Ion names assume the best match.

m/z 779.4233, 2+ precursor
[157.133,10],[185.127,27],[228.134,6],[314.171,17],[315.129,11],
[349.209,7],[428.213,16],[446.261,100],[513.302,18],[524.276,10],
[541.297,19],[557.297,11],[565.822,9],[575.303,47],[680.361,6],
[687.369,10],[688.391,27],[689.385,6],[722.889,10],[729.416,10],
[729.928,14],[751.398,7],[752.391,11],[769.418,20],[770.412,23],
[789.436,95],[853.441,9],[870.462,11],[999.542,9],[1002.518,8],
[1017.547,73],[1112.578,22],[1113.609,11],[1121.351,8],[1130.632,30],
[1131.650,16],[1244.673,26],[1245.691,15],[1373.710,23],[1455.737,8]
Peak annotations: y3 +TTK (349.209); y4 +P (446.261); y5 +E (575.303); y6 +L (688.391); y7 +T (789.436); y8 +K[+100.0160] (1017.547); y9 +L (1130.632); y9^2 (565.822); y10 +N (1244.673); y11 +E (1373.710); y11^2 (687.369); y12^2 +A (722.889); b2 +LA (185.127); b3 +E (314.171); b4 +N (428.213); b5 +L (541.297); b6 +K[+100.0160] (769.418); b7 +T (870.462); b9 +LE (1112.578); y5-18 (557.297); y8-18 (999.542); y9-17 (1113.609); b5-17 (524.276); b6-18 (751.398); b6-17 (752.391); b7-17 (853.441); a2 (157.133); a5 (513.302); precursor-18^2 (770.412); internal NL (228.134); internal AEN (315.129)
Assignment: LAENLK[+100.0160]TLEPTTK, very strong, 99%
Formula: C68H116N16O25
Calculated mass: 1556.8298 Da
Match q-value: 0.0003
Source protein: Serine hydroxymethyltransferase, mitochondrial (SHM1, P37292)
Neutral mass: 1556.832 Da
Order taken from the database: T11-K13

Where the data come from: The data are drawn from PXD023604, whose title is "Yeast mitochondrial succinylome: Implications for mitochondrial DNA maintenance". Sample species: Saccharomyces cerevisiae. Sample conditions: material: mitochondria (mitoplasts); genotype: wild type; extract: anti-succinyllysine enrichment. Protease: trypsin. The spectra come from LTQ Orbitrap Elite, and fragmentation was by HCD.